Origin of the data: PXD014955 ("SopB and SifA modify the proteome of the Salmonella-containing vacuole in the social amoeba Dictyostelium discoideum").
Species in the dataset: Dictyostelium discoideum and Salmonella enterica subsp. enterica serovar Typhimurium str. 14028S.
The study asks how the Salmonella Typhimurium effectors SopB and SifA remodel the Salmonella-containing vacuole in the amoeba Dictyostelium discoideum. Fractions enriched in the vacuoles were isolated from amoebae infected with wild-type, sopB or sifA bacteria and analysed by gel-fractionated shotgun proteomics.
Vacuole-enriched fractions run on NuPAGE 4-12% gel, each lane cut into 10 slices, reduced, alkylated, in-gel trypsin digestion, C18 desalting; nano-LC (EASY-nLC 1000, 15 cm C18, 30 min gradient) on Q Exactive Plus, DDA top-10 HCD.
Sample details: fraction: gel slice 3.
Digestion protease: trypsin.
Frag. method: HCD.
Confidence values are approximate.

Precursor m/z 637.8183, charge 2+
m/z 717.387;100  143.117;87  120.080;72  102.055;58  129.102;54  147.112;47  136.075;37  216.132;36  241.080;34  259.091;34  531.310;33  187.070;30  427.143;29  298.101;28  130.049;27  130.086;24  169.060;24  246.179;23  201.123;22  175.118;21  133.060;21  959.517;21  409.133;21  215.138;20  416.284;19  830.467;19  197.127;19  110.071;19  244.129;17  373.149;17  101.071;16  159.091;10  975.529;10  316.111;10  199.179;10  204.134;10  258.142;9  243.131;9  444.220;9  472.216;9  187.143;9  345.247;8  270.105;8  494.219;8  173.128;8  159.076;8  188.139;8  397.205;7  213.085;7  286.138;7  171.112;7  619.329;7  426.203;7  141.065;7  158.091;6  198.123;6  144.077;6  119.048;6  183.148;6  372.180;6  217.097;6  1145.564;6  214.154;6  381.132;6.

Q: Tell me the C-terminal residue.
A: K, that is, lysine.

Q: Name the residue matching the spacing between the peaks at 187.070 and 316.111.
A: Observed 129.041, residue mass 129.043, matched to glutamate (E).

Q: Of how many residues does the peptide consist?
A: Peptide length = 11 residues.

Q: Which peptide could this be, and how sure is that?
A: EGEEIWDAVVK (0.99)

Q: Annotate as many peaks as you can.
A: a1 = 102.055 | y1-18 = 129.102 | y1-17 = 130.086 | y1 = 147.112 | a2 = 159.076 | imm(W) = 159.091 | b2-18 = 169.060 | b2 = 187.070 | y2 = 246.179 | internal DAV = 286.138 | b3-18 = 298.101 | b3 = 316.111 | y3 = 345.247 | internal WDA = 373.149 | y4 = 416.284 | b4-18 = 427.143 | internal WDAV = 472.216 | y5 = 531.310 | y6 = 717.387 | y7 = 830.467 | y8 = 959.517

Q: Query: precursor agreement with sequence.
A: The expected m/z is 637.8168, making the error +2.4 ppm.